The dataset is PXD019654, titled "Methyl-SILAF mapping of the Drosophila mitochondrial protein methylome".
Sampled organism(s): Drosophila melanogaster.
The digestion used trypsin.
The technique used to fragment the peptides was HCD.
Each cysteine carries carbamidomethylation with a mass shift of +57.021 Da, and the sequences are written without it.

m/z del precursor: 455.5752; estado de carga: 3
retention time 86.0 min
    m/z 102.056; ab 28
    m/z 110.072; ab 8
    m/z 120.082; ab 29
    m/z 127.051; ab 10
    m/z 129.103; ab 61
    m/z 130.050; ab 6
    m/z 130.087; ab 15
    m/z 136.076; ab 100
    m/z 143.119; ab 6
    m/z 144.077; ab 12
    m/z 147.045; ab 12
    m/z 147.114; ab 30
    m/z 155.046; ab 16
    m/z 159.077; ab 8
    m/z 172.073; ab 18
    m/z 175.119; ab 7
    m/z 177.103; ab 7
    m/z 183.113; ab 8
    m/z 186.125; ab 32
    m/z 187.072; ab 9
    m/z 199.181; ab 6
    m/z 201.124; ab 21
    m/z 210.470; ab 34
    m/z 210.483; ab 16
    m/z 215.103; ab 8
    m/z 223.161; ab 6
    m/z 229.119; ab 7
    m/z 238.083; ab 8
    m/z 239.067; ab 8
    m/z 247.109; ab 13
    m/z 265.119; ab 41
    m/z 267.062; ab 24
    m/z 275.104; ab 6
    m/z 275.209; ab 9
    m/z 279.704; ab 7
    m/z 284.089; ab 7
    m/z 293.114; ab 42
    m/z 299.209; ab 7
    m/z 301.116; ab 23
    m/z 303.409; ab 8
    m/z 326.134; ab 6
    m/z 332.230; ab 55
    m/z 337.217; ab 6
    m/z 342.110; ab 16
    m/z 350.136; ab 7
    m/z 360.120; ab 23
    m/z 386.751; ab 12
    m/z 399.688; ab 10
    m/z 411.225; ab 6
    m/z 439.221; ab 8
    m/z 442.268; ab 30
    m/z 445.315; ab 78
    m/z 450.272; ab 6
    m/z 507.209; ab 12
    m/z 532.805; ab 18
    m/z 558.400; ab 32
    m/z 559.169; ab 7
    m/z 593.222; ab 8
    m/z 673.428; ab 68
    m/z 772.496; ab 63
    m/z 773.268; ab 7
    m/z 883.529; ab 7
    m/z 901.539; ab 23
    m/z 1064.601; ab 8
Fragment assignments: Imm-E = 102.06, y1-H2O = 129.10, y1-NH3 = 130.09, Imm-Y = 136.08, a2 = 144.08, y1 = 147.11, b2-NH3 = 155.05, internal GE-CO = 159.08, b2 = 172.07, internal GK = 186.13, internal GE = 187.07, internal EV-CO = 201.12, internal VD = 215.10, y4²⁺ = 223.16, internal EV = 229.12, internal EY-CO = 265.12, internal EY-H2O = 275.10, y2 = 275.21, y5²⁺ = 279.70, b3-NH3 = 284.09, internal EY = 293.11, internal LGK = 299.21, b3 = 301.12, y3 = 332.23, y6²⁺ = 337.22, internal GEY = 350.14, y7²⁺ = 386.75, y8-H2O²⁺ = 442.27, y4 = 445.32, internal YEVD = 507.21, y9²⁺ = 532.81, y5 = 558.40, b5 = 593.22, y6 = 673.43, y7 = 772.50, y8-H2O = 883.53, y8 = 901.54, y9 = 1064.60
Top candidate: NGEYEVDILGKK (prob. 99%)
Modifications: none | Formula: C60H97N15O21 | Monoisotopic mass: 1363.6983 Da | Neutral mass: 1363.704 Da | Stretches of unproven order: N1-G2